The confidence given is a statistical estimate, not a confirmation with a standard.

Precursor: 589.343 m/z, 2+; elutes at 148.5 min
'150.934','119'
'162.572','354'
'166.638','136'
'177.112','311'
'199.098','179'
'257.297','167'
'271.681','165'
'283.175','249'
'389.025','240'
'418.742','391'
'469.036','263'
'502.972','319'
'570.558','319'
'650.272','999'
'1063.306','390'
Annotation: -
Sequence: not identified
Precursor neutral mass: 1176.671 Da

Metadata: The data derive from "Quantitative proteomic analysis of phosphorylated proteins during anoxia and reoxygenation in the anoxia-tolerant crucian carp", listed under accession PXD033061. The sample material stems from Carassius carassius. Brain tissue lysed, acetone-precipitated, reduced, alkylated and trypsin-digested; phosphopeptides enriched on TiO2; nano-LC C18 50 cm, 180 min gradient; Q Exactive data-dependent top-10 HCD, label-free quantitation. Conditions of this sample: material: brain; extract: phosphopeptides (TiO2 enrichment). Proteins were digested with trypsin. The measurements were made on Q Exactive.